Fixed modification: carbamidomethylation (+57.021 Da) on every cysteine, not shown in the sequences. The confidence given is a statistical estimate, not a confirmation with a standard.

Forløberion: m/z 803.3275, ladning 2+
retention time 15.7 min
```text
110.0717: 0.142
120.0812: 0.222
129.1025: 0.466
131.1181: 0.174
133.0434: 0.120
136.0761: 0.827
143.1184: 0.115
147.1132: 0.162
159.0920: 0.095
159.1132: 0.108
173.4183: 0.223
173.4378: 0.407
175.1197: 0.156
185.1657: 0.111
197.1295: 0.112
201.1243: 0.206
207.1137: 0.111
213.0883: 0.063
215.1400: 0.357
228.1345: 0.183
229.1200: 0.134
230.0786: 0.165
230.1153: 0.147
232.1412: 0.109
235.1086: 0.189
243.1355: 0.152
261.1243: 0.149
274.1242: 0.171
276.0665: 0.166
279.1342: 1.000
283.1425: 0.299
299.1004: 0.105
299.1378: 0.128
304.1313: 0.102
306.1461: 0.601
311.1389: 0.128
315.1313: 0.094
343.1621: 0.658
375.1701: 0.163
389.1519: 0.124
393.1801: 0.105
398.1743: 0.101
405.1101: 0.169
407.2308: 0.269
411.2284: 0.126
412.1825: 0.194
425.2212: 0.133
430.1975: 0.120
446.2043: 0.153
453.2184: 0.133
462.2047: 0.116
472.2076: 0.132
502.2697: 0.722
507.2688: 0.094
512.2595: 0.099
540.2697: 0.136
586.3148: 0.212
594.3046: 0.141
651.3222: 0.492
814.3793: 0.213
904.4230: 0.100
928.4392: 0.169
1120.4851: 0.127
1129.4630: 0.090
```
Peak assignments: y1 175.1197; y2 232.1412; y4 507.2688; y5 594.3046; y6 651.3222; y7 814.3793; y8 928.4392; b2 274.1242; b3 389.1519; internal CDE 405.1101; imm. F 120.0812; imm. C(cam) 133.0434; imm. Y 136.0761
Potential peptides:
#1 ICDECNYGSFQGR (99%)
Modifications: only the fixed ones | Chemical formula: C65H96N20O24S2 | Matched intensity: 22% | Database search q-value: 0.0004 | Source protein: PHD finger-like domain-containing protein 5B (At1g07170, Q0WMV8) | Residues: 45-57 | Order not fixed by the main ion series: I1-C2, E4-C5, F10-Q11

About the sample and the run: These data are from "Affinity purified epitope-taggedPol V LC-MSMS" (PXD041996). The sample is from Arabidopsis thaliana. The sample: strain: T87 cell line; material: cultured cells; genotype: stably expressing 3xFLAG-10xHis-NRPE1 and GFP; extract: anti-FLAG affinity purified Pol V complex; medium: JPL3 medium. Proteins were cut into peptides with trypsin. Precursors were fragmented using HCD; instrument: Q Exactive.